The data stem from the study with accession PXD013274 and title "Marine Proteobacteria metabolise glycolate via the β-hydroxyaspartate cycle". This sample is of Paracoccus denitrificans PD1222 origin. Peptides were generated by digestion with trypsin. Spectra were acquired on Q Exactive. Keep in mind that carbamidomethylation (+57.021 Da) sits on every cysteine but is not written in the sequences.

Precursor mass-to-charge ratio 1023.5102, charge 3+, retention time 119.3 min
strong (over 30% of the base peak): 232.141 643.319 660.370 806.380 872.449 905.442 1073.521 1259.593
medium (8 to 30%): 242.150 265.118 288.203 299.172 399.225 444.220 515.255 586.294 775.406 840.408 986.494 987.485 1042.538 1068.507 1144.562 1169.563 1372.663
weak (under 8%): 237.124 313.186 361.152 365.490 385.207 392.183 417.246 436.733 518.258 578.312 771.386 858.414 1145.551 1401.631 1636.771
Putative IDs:
  LQATEDLSLALNYTYLDASNPDGSVEIR: very high
Modifications: none
Backbone bonds with an ion: 16 of 27
From protein: TonB-dependent receptor (Pden_1368, A1B1S5)
Location: 502-529
Measured neutral mass: 3067.509 Da
Ions assigned: 237.124 -> internal YT-CO | 242.150 -> b2 | 265.118 -> internal YT | 288.203 -> y2 | 299.172 -> internal ALN | 313.186 -> b3 | 392.183 -> internal YLD | 417.246 -> y3 | 436.733 -> y8²⁺ | 660.370 -> y6 | 771.386 -> b7 | 775.406 -> y7 | 840.408 -> b8-H2O | 858.414 -> b8 | 872.449 -> y8 | 986.494 -> y9 | 1042.538 -> b10 | 1073.521 -> y10 | 1144.562 -> y11 | 1259.593 -> y12 | 1372.663 -> y13 | 1636.771 -> y15
Probably co-isolated: GLIDVTYFNEKMEDEITYVYGAAPDGR/3 at m/z 1022.82, with 232.141 -> y2 | 399.225 -> b4 | 444.220 -> y4 | 515.255 -> y5 | 586.294 -> y6 | 643.319 -> y7 | 806.380 -> y8 | 1068.507 -> y10 | 1169.563 -> y11